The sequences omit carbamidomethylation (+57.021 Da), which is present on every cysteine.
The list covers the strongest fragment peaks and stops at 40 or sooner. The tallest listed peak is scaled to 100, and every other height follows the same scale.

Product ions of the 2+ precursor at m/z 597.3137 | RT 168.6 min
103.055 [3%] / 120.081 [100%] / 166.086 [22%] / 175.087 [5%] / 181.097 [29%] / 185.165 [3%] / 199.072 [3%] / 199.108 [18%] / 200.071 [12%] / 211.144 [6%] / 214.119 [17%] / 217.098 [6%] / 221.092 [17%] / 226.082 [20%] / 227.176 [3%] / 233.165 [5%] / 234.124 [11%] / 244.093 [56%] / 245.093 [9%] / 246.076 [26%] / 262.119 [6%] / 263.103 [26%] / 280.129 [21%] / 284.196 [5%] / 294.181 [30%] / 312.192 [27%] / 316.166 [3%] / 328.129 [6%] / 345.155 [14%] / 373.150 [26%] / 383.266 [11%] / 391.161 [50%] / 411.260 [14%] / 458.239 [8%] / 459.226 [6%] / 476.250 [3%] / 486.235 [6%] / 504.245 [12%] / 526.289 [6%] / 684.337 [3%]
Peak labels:
166.086 y(1) +F
280.129 y(2) +N
244.093 b(2) +EN
391.161 b(3) +F
504.245 b(4) +I
262.119 y(2)-H2O
263.103 y(2)-NH3
226.082 b(2)-H2O
373.150 b(3)-H2O
486.235 b(4)-H2O
684.337 b(6)-H2O
476.250 a(4)
181.097 internal-PT-H2O
199.108 internal-PT
211.144 internal-IP
214.119 internal-VN
294.181 internal-IPT-H2O
312.192 internal-IPT
411.260 internal-PTIV
120.081 imm. F
ID: ENFIPTIVNF (99%)
Modified residues: none
Molecular formula: C57H84N12O16
Mass error: +0.0 ppm
Cleavages seen: 5 of 9
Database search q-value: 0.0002
Species: Homo sapiens
Neutral mass: 1192.613 Da
Cleavage: one end was not made by the enzyme
Order not fixed by the main ion series: E1-N2, P5-V8

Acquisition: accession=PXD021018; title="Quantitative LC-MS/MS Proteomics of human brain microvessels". The origin of the sample is Homo sapiens. Label-free quantitative proteomics of microvessels isolated from human brain samples to measure drug-metabolizing enzymes, transporters and other proteins for use in physiologically based pharmacokinetic models. The samples are individual donor brains. Recorded for this sample: material: brain microvessels; extract: tryptic peptides (FASP). The peptides come from proteins digested with trypsin. Acquisition: HCD on Q Exactive HF.